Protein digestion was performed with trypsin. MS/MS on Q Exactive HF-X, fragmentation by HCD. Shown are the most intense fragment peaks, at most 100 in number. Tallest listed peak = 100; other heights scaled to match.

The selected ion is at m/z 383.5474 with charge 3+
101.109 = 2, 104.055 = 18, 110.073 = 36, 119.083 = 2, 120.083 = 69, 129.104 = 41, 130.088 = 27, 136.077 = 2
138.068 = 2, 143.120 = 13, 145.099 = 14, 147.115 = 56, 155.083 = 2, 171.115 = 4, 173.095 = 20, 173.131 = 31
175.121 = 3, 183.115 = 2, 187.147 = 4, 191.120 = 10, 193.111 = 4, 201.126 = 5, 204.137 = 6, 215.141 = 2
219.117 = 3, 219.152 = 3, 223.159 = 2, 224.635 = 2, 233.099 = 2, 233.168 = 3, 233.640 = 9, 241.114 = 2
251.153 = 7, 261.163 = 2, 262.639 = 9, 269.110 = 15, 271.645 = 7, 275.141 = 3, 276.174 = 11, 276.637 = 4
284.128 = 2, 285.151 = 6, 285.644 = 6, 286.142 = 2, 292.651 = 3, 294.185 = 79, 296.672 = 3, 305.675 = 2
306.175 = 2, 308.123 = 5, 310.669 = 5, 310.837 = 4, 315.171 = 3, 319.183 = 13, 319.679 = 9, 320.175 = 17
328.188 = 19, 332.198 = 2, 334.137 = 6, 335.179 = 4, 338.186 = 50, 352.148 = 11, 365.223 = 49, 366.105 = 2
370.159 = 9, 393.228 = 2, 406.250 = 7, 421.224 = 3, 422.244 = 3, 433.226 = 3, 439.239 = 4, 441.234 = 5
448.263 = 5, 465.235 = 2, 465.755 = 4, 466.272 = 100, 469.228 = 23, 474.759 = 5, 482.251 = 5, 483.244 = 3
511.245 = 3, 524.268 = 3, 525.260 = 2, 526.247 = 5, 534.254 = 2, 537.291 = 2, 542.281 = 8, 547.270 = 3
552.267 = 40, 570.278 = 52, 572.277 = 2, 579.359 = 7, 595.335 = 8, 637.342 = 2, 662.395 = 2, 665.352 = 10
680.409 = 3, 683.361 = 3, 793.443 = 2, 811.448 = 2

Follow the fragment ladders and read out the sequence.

In neutral form, the 3+ precursor at m/z 383.5474 has a mass of 1147.620 Da.

y fragments, read from the C-terminus, starting with one water and one proton (19.018):
y1 147.115: +128.097 = K
y2 294.185: +147.070 = F
y3 365.223: +71.038 = A
y4 466.272: +101.049 = T
y5 579.359: +113.087 = L/I
y6 680.409: +101.050 = T
y7 811.448: +131.039 = M
Step from the last y ion to MH+: 337.18 = a gap of unknown composition

b series, read from the N-terminus, starting from a proton (1.007):
b2 201.126: +200.119 = perhaps L/I + S, or T + V (order unknown)
b3 338.186: +137.060 = H
b4 469.228: +131.042 = M
b5 570.278: +101.050 = T
b6 683.361: +113.083 = L/I

The steps fix [200.119]HMTLTAFK, where a mass stands for residues that they leave open. L = Leu or Ile.

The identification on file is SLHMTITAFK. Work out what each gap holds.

SL accounts for the 200.119 gap (calc. 200.116).
The whole peptide comes to 1147.606 Da, against 1147.620 measured.

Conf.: 99%
Annotated peaks: 147.115: y1 +K | 294.185: y2 +F | 365.223: y3 +A | 183.115: y3^2 | 466.272: y4 +T | 233.640: y4^2 | 579.359: y5 +I | 680.409: y6 +T | 811.448: y7 +M | 474.759: y8^2 +H | 201.126: b2 +SL | 338.186: b3 +H | 469.228: b4 +M | 570.278: b5 +T | 285.644: b5^2 | 683.361: b6 +I | 129.104: y1-H2O | 130.088: y1-NH3 | 276.174: y2-H2O | 448.263: y4-H2O | 224.635: y4-H2O^2 | 662.395: y6-H2O | 793.443: y7-H2O | 465.755: y8-H2O^2 | 320.175: b3-H2O | 552.267: b5-H2O | 276.637: b5-H2O^2 | 665.352: b6-H2O | 173.131: a2 | 441.234: a4 | 542.281: a5 | 145.099: int. TA-CO | 155.083: int. TA-H2O | 173.095: int. TA | 187.147: int. TI-CO | 191.120: int. AF-CO | 215.141: int. TI | 219.117: int. AF | 223.159: int. LH-CO | 233.099: int. MT | 241.114: int. HM-CO | 251.153: int. LH | 269.110: int. HM | 352.148: int. HMT-H2O | 370.159: int. HMT | 483.244: int. LHMT | 101.109: K immonium | 104.055: M immonium | 110.073: H immonium | 120.083: F immonium